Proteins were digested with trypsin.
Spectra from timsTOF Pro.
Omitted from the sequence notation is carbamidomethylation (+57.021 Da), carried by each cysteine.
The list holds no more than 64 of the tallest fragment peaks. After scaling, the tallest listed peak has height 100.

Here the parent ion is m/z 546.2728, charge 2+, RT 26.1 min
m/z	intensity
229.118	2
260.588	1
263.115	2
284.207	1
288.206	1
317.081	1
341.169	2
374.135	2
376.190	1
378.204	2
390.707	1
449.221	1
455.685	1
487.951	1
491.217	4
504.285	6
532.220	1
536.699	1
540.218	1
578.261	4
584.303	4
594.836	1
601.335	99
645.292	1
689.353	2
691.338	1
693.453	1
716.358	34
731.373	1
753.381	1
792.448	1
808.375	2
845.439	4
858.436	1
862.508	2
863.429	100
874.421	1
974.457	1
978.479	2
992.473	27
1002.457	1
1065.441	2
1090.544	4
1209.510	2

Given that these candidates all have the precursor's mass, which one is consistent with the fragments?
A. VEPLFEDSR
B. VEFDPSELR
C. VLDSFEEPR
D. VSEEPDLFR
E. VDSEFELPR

Selected: B, VEFDPSELR. The counts of b and y ions that match are 3 for A, 9 for B, 2 for C, 1 for D and 1 for E.

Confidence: confident, 99%
Marked peaks:
229.118	b2
288.206	y2
376.190	b3
491.217	b4
504.285	y4
584.303	y5-NH3
601.335	y5
716.358	y6
863.429	y7
974.457	y8-H2O
992.473	y8